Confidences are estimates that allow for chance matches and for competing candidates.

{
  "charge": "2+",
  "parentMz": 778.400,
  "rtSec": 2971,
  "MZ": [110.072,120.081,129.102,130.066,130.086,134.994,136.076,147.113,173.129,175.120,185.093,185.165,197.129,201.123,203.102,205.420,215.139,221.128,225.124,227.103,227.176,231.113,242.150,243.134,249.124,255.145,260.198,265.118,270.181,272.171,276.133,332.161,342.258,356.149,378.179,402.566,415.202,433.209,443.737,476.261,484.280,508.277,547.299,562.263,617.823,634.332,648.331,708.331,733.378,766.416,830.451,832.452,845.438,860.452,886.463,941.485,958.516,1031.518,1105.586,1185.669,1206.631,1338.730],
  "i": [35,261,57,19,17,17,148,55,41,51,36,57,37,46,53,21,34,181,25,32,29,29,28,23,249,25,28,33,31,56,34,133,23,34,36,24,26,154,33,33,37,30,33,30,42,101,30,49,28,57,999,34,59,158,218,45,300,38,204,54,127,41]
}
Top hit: TTFTFQPVSAGFPR, probability 99%
Modified residues: none
Chemical formula: C73H106N18O20
Calculated monoisotopic mass: 1554.7831 Da
Protein: Transmembrane protein 177 (TMEM177, Q53S58)
Order not shown by the fragments: P7-V8, G11-F12
Peak assignments:
imm(F): 120.081
y1: 175.120
b2-18: 185.093
PV internal: 197.129
b2: 203.102
TF-28 internal: 221.128
TF-18 internal: 231.113
TF internal: 249.124
y2-17: 255.145
y2: 272.171
FQ internal: 276.133
b3-18: 332.161
b4-18: 433.209
y4: 476.261
y5: 547.299
y6: 634.332
b6-18: 708.331
y8: 830.451
y9-17: 941.485
y9: 958.516
y10: 1105.586
y11: 1206.631

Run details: Organism(s): Homo sapiens. Fragmentation = HCD.